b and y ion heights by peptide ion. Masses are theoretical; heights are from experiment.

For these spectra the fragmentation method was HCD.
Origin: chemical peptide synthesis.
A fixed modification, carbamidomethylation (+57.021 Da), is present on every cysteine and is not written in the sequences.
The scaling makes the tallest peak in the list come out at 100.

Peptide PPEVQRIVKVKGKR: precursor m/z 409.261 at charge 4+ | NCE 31
175.119	9	y_1
244.669	3	y_4++
294.203	3	y_5++
358.250	2	y_6++
360.235	14	y_3
425.603	2	b_11+++
437.630	4	y_11+++
460.272	1	b_8++
480.644	7	y_12+++
487.308	1	b_13+++
488.330	11	y_4
512.995	100	y_13+++
524.319	5	b_9++
587.399	6	y_5
606.407	4	y_10++
655.941	14	y_11++
715.494	3	y_6
720.462	13	y_12++

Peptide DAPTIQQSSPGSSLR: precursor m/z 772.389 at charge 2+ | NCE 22
175.119	1	y_1
375.235	2	y_3
385.172	4	b_4
498.256	6	b_5
580.307	1	y_11++
616.341	19	y_6
626.314	5	b_6
679.357	100	y_13++
703.373	9	y_7
714.876	2	y_14++
754.373	9	b_7
790.405	12	y_8
841.405	4	b_8
918.464	13	y_9
928.437	6	b_9
1046.522	26	y_10
1159.607	3	y_11
1260.654	2	y_12

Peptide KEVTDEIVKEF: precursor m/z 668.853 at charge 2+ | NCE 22
166.086	7	y_1
258.145	3	b_2
295.129	15	y_2
357.213	10	b_3
423.224	38	y_3
458.261	4	b_4
521.793	4	b_9++
522.292	12	y_4
573.288	14	b_5
586.314	100	b_10++
635.376	5	y_5
702.330	7	b_6
764.419	11	y_6
815.415	23	b_7
879.446	5	y_7
914.483	65	b_8
980.494	13	y_8
1042.578	34	b_9
1079.562	18	y_9
1208.604	19	y_10

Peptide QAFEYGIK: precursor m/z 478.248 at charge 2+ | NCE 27
147.113	44	y_1
200.103	11	b_2
260.197	10	y_2
317.218	44	y_3
347.171	2	b_3
378.700	40	y_6++
414.219	2	y_7++
480.282	100	y_4
609.324	69	y_5
756.393	85	y_6
827.430	19	y_7

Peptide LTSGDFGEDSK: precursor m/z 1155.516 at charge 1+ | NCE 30
234.145	7	y_2
349.172	12	y_3
474.219	8	b_5
478.214	10	y_4
535.236	48	y_5
621.288	10	b_6
678.309	4	b_7
682.304	100	y_6
797.331	7	y_7
807.352	17	b_8
854.353	23	y_8
922.379	84	b_9
941.385	38	y_9
1009.411	14	b_10
1042.432	15	y_10

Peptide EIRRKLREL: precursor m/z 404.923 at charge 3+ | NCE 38
132.102	38	y_1
243.134	38	b_2
278.172	19	b_4++
342.219	19	b_5++
398.761	19	b_6++
407.767	48	y_6++
417.246	100	y_3
485.817	19	y_7++
530.330	86	y_4
555.336	14	b_4
658.425	57	y_5

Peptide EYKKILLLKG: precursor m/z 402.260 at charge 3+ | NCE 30
204.134	100	y_2
215.655	4	y_4++
272.197	7	y_5++
317.218	61	y_3
392.786	5	y_7++
421.208	2	b_3
430.302	66	y_4
456.834	10	y_8++
501.323	2	b_8++
538.366	5	y_9++
543.386	38	y_5
549.303	3	b_4
656.471	4	y_6
662.387	4	b_5
784.565	3	y_7

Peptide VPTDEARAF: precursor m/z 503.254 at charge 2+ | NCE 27
197.128	5	b_2
298.176	1	b_3
405.193	1	y_7++
453.719	100	y_8++
464.262	3	y_4
593.304	4	y_5
708.331	9	y_6
809.379	20	y_7
906.432	8	y_8

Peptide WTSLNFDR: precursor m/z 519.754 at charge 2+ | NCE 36
175.119	51	y_1
288.134	6	b_2
290.146	7	y_2
437.214	14	y_3
551.257	34	y_4
664.341	25	y_5
751.373	100	y_6
852.421	62	y_7

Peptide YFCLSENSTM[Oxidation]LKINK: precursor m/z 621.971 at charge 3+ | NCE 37
147.113	52	y_1
261.156	100	y_2
311.139	60	b_2
374.240	58	y_3
381.731	8	y_6++
471.170	43	b_3
475.771	5	y_8++
502.335	52	y_4
532.792	12	y_9++
597.313	5	y_10++
615.419	30	y_5
640.829	22	y_11++
697.371	10	y_12++
762.454	20	y_6
777.387	5	y_13++
863.502	15	y_7
950.534	22	y_8
1064.577	20	y_9
1193.620	8	y_10
1280.651	18	y_11

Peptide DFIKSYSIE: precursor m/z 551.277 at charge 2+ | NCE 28
148.060	100	y_1
261.145	19	y_2
263.103	25	b_2
348.177	2	y_3
376.187	8	b_3
421.208	4	b_7++
504.282	2	b_4
591.314	3	b_5
726.367	15	y_6
754.377	3	b_6
839.451	17	y_7
841.409	23	b_7
954.493	6	b_8

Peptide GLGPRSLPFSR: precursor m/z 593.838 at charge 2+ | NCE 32
171.113	23	b_2
175.119	100	y_1
228.134	8	b_3
262.151	12	y_2
341.206	5	b_7++
389.732	25	b_8++
409.219	2	y_3
463.266	4	b_9++
480.275	15	y_8++
481.288	10	b_5
506.272	74	y_4
506.782	3	b_10++
508.785	22	y_9++
565.327	8	y_10++
568.320	14	b_6
619.356	25	y_5
681.404	68	b_7
706.388	52	y_6
925.525	47	b_9
1012.557	40	b_10

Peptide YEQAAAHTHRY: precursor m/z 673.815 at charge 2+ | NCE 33
293.113	50	b_2
421.172	47	b_3
475.241	43	y_3
492.209	31	b_4
527.763	34	y_9++
576.289	61	y_4
583.279	26	b_10++
592.284	63	y_10++
713.348	75	y_5
784.385	86	y_6
855.422	93	y_7
926.459	100	y_8
1054.518	40	y_9